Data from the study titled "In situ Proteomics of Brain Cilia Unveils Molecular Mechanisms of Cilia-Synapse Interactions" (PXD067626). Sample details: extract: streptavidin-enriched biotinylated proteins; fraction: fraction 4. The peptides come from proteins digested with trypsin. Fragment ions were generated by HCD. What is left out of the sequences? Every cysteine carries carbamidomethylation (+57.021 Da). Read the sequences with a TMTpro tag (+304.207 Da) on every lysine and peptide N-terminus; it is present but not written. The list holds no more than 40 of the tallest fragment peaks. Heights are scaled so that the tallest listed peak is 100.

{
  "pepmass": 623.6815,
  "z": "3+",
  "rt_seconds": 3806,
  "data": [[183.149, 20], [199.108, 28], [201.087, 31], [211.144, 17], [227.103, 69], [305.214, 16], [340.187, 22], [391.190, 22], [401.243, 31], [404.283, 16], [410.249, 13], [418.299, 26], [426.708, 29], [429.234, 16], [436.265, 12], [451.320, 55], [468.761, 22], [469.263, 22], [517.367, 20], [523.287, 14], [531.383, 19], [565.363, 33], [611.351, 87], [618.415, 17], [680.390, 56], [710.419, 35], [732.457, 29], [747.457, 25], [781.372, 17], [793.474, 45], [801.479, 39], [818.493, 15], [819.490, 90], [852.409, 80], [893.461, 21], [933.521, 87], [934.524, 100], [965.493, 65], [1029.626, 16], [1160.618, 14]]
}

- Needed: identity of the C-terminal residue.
  It is lysine (K).

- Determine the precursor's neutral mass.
  Taking the proton mass 1.00728 off the m/z and then multiplying by 3 gives 1868.023 Da.

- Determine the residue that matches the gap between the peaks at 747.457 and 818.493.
  The two peaks differ by 71.036; this matches alanine (A), residue mass 71.037.

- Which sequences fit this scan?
  * ILTDADPEVCK: 99%

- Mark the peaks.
  305.214 -> cleaved tag | 418.299 -> b1 | 451.320 -> y1 | 468.761 -> y5++ | 469.263 -> y5++ iso1 | 531.383 -> b2 | 611.351 -> y2 | 710.419 -> y3 | 747.457 -> b4 | 818.493 -> b5 | 933.521 -> b6 | 934.524 -> b6 iso1

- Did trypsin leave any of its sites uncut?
  Missed sites: 0.

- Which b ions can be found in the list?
  b1, b2, b4, b5 and b6.

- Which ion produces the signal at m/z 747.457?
  That peak, m/z 747.457, is b4: the first 4 residues (ILTD), charge 1+.